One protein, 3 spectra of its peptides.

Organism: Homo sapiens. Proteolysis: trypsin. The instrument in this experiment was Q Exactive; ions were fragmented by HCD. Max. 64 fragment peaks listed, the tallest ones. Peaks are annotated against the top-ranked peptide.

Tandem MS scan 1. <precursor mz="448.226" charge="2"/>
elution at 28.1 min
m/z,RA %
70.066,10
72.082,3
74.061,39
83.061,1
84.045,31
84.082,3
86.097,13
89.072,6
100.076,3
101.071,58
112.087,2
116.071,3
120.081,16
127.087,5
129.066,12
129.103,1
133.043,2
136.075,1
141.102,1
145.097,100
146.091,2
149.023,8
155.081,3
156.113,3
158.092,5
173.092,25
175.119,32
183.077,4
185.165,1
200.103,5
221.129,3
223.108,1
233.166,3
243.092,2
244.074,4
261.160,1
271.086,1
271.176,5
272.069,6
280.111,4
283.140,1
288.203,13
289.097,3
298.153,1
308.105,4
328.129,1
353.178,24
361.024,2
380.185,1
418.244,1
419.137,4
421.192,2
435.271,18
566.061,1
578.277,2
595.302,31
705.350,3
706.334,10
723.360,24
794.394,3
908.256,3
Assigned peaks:
y1 +R: 175.119
y2 +L: 288.203
y3 +F: 435.271
y4 +C[Carbamidomethyl]: 595.302
y4²⁺: 298.153
y5 +Q: 723.360
y6 +A: 794.394
b2 +TA: 173.092
y1-NH3: 158.092
y2-NH3: 271.176
y3-NH3: 418.244
y4-NH3: 578.277
y5-NH3: 706.334
b2-H2O: 155.081
b3-H2O: 283.140
a1: 74.061
a2: 145.097
internal AQ: 200.103
internal FL-CO: 233.166
internal FL: 261.160
internal C[Carbamidomethyl]F-CO: 280.111
internal QC[Carbamidomethyl]: 289.097
internal C[Carbamidomethyl]F: 308.105
internal C[Carbamidomethyl]FL: 421.192
imm. Q-NH3: 84.045
imm. L/I: 86.097
imm. Q: 101.071
imm. R-NH3: 112.087
imm. F: 120.081
imm. C(cam): 133.043
Proposed peptide: TAQC[Carbamidomethyl]FLR (confidence 0.99)

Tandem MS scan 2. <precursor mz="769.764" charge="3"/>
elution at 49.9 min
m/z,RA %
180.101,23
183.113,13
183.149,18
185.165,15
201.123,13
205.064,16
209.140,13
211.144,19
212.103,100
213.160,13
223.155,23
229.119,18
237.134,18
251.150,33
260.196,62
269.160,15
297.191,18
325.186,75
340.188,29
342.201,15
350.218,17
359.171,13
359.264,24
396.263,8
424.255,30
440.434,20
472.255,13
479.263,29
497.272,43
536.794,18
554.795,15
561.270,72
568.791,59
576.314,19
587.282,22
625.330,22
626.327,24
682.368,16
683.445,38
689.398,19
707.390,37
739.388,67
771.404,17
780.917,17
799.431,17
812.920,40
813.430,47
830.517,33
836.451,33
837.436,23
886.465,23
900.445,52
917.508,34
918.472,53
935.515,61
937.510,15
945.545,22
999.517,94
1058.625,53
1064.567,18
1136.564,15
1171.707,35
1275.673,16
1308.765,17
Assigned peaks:
y2 +IK: 260.196
y3 +V: 359.264
y6 +PNI: 683.445
y7 +F: 830.517
y8 +D: 945.545
y9 +L: 1058.625
y10 +L: 1171.707
y11 +H: 1308.765
b5: 561.270
b7 +PL: 771.404
b8 +E: 900.445
b9 +V: 999.517
b10 +H: 1136.564
b10²⁺: 568.791
b11²⁺ +L: 625.330
b13²⁺ +LD: 739.388
b14²⁺ +F: 812.920
b16²⁺ +PN: 918.472
b3-CH4SO: 269.160
b5-CH4SO: 497.272
b8-CH4SO: 836.451
b9-CH4SO: 935.515
internal PL-CO: 183.149
internal IV-CO: 185.165
internal LD-CO: 201.123
internal GM[Oxidation]: 205.064
internal VH-CO: 209.140
internal PL: 211.144
internal PN: 212.103
internal IV: 213.160
internal HL-CO: 223.155
internal LD: 229.119
internal VH: 237.134
internal HL: 251.150
internal PNI: 325.186
internal PLE: 340.188
internal LEV: 342.201
internal VHL: 350.218
internal FPN: 359.171
internal PNIV: 424.255
internal FPNI: 472.255
internal LEVH: 479.263
internal PLEVH: 576.314
internal PLEVHL: 689.398
Proposed peptide: KGM[Oxidation]LDPLEVHLLDFPNIVIK (confidence 0.99)

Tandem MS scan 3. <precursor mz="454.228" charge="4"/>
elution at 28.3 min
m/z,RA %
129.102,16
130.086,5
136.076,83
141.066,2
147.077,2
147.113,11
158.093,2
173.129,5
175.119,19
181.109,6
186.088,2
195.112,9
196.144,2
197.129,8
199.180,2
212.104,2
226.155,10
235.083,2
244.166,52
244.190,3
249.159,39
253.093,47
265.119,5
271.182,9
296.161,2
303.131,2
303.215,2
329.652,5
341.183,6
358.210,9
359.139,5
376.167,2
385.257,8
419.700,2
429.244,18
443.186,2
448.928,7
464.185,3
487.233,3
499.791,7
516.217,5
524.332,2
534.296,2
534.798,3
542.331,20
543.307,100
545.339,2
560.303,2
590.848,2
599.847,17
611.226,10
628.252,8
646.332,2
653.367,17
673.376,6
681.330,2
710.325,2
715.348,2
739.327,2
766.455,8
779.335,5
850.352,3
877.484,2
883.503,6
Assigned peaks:
y1 +K: 147.113
y2 +P: 244.166
y3 +N: 358.210
y4 +A: 429.244
y5 +L: 542.331
b2 +HD: 253.093
b4 +PN: 464.185
b5 +M[Oxidation]: 611.226
b6 +K: 739.327
b8²⁺ +YE: 516.217
y1-H2O: 129.102
y1-NH3: 130.086
y2-H2O: 226.155
y3-NH3: 341.183
y6-NH3: 653.367
y7-NH3: 766.455
b2-H2O: 235.083
b7-NH3²⁺: 443.186
internal AN-CO: 158.093
internal AN: 186.088
internal PN: 212.104
internal PNM[Oxidation]: 359.139
internal PNM[Oxidation]K: 487.233
internal KYEL: 534.296
internal PNM[Oxidation]KYE: 779.335
imm. Y: 136.076
Proposed peptide: HDPNM[Oxidation]KYELQLANPK (confidence 0.99)

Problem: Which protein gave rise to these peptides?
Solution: Pre-mRNA-processing-splicing factor 8 (PRPF8, Q6P2Q9).